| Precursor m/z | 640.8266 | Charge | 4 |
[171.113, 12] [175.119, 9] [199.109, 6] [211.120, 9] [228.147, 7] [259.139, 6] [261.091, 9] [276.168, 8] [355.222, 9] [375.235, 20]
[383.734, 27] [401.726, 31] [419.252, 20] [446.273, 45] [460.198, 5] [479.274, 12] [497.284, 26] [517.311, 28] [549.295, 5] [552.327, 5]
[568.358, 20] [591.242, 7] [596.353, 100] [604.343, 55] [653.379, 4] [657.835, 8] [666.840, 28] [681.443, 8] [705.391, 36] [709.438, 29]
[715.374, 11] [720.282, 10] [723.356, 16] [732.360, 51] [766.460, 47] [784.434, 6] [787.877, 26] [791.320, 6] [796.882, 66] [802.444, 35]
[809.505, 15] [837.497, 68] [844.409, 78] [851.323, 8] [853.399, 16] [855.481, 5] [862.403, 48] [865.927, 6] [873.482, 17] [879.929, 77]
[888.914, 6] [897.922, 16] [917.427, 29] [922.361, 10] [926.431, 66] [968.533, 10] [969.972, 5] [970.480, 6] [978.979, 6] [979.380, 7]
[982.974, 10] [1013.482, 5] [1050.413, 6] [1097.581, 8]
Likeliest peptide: ARPATVLGAMEMGRRMDAPTSAAVT
Match probability: 0.90
Close rivals: none close
Elemental formula: C105H182N34O34S3
Precursor error: +2.1 ppm
Explained intensity: 60%
Precursor neutral mass: 2559.277 Da
Fragment matches:
| m/z | ion |
|---|---|
| 549.295 | y6 |
| 666.840 | y13^2+ |
| 732.360 | y14^2+ |
| 796.882 | y15^2+ |
| 862.403 | y16^2+ |
| 897.922 | y17^2+ |
| 926.431 | y18^2+ |
| 982.974 | y19^2+ |
| 228.147 | b2 |
| 497.284 | b5 |
| 596.353 | b6 |
| 709.438 | b7 |
| 355.222 | b7^2+ |
| 766.460 | b8 |
| 383.734 | b8^2+ |
| 837.497 | b9 |
| 419.252 | b9^2+ |
| 968.533 | b10 |
| 1097.581 | b11 |
| 657.835 | y13-18^2+ |
| 723.356 | y14-18^2+ |
| 787.877 | y15-18^2+ |
| 853.399 | y16-18^2+ |
| 888.914 | y17-18^2+ |
| 917.427 | y18-18^2+ |
| 211.120 | b2-17 |
| 479.274 | b5-18 |
| 568.358 | a6 |
| 681.443 | a7 |
| 809.505 | a9 |
| 171.113 | internal-LG |
| 199.109 | internal-PT |
| 261.091 | internal-ME |

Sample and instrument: The sample originates from Homo sapiens. Fragmentation technique: HCD.